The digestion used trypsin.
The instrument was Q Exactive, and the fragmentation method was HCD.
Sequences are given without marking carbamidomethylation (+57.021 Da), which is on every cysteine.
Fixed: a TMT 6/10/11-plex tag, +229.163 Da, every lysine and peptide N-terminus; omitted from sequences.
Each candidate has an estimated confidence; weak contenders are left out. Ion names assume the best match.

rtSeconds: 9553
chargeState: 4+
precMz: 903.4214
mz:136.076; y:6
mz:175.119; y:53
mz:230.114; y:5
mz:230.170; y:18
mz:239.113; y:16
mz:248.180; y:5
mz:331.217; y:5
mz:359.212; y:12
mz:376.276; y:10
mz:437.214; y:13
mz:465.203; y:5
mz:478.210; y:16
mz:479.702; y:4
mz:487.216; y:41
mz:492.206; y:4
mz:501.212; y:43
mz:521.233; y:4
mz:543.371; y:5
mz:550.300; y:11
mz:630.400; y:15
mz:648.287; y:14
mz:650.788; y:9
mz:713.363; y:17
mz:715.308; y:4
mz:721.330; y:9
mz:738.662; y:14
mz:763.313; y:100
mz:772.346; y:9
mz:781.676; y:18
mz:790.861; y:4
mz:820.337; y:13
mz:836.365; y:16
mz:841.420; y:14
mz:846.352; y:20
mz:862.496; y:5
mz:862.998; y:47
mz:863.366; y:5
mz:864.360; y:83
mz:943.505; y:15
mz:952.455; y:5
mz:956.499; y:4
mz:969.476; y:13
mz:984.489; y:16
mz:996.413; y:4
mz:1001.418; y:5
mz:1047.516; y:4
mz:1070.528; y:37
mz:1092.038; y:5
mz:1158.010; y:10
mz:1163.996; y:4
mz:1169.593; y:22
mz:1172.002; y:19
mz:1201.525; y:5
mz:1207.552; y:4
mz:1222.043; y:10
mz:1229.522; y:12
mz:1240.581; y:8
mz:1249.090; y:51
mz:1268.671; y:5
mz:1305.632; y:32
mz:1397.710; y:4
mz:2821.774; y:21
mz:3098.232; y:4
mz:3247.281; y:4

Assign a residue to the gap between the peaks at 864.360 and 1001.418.
The match is histidine (H): gap 137.058, residue mass 137.059.

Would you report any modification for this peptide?
No, none.

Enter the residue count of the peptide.
The peptide is 27 residues long.

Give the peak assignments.
- 136.076: imm Y
- 175.119: y1+
- 230.114: internal TQ
- 230.170: intact tag
- 239.113: internal TH
- 331.217: a1+
- 359.212: b1+
- 437.214: y3+
- 492.206: b6-H2O++
- 501.212: b6++
- 521.233: internal TQQY
- 550.300: y4+
- 648.287: b3+
- 650.788: b9++
- 713.363: y5+
- 715.308: b10++
- 738.662: b16+++
- 763.313: b4+
- 781.676: b17+++
- 836.365: a5+
- 841.420: y6+
- 846.352: b5-H2O+
- 864.360: b5+
- 952.455: y7-NH3+
- 969.476: y7+
- 984.489: y15++
- 1001.418: b6+
- 1070.528: y8+
- 1169.593: y9+
- 1172.002: b17++
- 1240.581: y20-NH3++
- 1249.090: y20++
- 1268.671: y10+
- 1305.632: y21++
- 1397.710: y11+

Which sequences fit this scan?
ECEDTHLGEEVDRNWNEVVTQQYLFDR (confidence 99%)